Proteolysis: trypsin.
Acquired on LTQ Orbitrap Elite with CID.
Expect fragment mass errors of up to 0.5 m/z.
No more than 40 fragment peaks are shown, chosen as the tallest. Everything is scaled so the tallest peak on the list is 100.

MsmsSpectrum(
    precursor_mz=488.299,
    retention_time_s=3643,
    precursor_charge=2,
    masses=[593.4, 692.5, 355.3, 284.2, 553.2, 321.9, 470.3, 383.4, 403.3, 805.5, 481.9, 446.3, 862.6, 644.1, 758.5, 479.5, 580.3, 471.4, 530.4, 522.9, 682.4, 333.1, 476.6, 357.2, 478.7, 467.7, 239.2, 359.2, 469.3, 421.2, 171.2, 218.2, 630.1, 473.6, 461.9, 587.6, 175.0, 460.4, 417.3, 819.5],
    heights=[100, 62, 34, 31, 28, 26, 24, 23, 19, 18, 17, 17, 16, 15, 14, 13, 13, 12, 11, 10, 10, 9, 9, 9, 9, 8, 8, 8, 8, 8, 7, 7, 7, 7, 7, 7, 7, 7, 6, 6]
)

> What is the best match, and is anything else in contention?
LGLVFLDAK
Confidence in the match: confident, 99%
Also possible: none

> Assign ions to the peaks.
171.2 b2+; 218.2 y2+; 284.2 b3+; 333.1 y3+; 355.3 a4+; 383.4 b4+; 403.3 y7++; 446.3 y4+; 479.5 p-H2O++; 530.4 b5+; 593.4 y5+; 692.5 y6+; 758.5 b7+; 805.5 y7+; 862.6 y8+

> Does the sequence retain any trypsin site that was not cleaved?
Zero missed sites.